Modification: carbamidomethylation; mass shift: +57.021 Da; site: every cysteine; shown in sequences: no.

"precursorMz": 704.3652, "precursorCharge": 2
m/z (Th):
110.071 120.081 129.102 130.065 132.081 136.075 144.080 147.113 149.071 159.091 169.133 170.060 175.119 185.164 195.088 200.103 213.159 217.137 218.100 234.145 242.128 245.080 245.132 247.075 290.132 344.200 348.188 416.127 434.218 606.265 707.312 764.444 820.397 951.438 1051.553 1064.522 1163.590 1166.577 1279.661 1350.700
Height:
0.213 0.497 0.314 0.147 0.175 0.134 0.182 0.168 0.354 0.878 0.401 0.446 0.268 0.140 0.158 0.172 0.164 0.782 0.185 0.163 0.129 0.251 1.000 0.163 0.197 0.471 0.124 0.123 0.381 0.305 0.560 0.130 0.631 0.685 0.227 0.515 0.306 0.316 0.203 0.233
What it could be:
* IMVLMLTGDMQR	fairly confident
Mods: none; Formula: C59H106N16O17S3; Precursor mass error: +5.3 ppm; Explained intensity: 49%; Cleavages seen: 8 of 11; From protein: Collagen alpha-3(VI) chain (Col6a3, E9PWQ3); Observed mass: 1406.716 Da
Peak identities: {"y1": 175.119, "y3": 434.218, "y5": 606.265, "y6": 707.312, "y7": 820.397, "y8": 951.438, "y9": 1064.522, "y10": 1163.590, "b2": 245.132, "b3": 344.200, "a2": 217.137, "int(VL-CO)": 185.164, "int(VL)": 213.159, "int(DM)": 247.075}
Probably co-isolated: WMDEAQALDTADRFINSK (3+), giving y1 147.113, y2 234.145, y3 348.188, y6 764.444, y9 1051.553, y10 1166.577, y11 1279.661, y12 1350.700

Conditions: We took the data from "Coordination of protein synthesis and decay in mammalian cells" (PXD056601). Sample species: Mus musculus. Proteins were subjected to digestion with trypsin. The spectra come from Orbitrap Exploris 480, and fragmentation was by HCD.